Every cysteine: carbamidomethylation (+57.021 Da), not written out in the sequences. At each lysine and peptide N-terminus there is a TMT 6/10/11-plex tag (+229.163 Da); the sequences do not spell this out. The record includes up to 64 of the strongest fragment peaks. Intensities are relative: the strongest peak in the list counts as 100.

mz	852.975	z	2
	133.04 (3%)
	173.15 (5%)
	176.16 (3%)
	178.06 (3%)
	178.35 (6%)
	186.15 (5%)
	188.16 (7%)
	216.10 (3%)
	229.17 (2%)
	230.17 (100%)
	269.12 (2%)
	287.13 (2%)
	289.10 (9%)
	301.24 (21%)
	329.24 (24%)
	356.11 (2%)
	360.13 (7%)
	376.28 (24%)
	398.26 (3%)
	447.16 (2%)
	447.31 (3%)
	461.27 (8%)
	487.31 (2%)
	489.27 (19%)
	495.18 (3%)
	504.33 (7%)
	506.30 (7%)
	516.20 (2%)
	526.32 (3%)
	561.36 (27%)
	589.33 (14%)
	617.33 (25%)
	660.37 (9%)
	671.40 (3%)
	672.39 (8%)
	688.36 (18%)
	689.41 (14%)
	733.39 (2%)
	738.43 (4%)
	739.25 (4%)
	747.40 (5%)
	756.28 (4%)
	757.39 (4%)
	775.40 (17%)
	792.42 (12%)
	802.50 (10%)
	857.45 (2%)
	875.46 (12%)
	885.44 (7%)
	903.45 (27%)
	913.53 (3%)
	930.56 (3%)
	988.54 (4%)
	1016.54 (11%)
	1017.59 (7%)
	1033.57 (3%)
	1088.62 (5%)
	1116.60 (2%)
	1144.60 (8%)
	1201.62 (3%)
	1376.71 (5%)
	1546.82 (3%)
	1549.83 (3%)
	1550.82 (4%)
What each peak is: 376.28 [y1 +K]; 504.33 [y2 +Q]; 561.36 [y3 +G]; 689.41 [y4 +Q]; 802.50 [y5 +L]; 930.56 [y6 +Q]; 1017.59 [y7 +S]; 1088.62 [y8 +A]; 1376.71 [y10 +CQ]; 329.24 [b1 +V]; 489.27 [b2 +C]; 617.33 [b3 +Q]; 688.36 [b4 +A]; 775.40 [b5 +S]; 903.45 [b6 +Q]; 1016.54 [b7 +L]; 1144.60 [b8 +Q]; 1201.62 [b9 +G]; 487.31 [y2-NH3]; 671.40 [y4-H2O]; 672.39 [y4-NH3]; 913.53 [y6-NH3]; 757.39 [b5-H2O]; 885.44 [b6-H2O]; 301.24 [a1]; 461.27 [a2]; 589.33 [a3]; 660.37 [a4]; 747.40 [a5]; 875.46 [a6]; 988.54 [a7]; 1116.60 [a8]; 216.10 [internal SQ]; 269.12 [internal QAS-H2O]; 287.13 [internal QAS]; 289.10 [internal CQ]; 360.13 [internal CQA]; 447.16 [internal CQAS]; 133.04 [imm C(cam)]; 230.17 [cleaved tag]
Rank 1: VCQASQLQGQK, confident
Theoretical neutral mass: 1703.9394 Da
Share of listed intensity explained: 83%
Cleavages seen: 10 of 10
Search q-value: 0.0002
Source protein: A-kinase anchor protein 1, mitochondrial (AKAP1, Q92667)
Location: 375-385
Precursor neutral mass: 1703.935 Da
Stretches of unproven order: none

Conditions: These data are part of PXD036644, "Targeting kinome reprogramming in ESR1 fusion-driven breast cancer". Species in the dataset: Homo sapiens and Mus musculus. Sample conditions: material: patient-derived xenograft tumor; clinical group: ER-positive breast cancer; fraction: 05. The protease used was trypsin. Fragmentation: HCD; instrument: LTQ Orbitrap.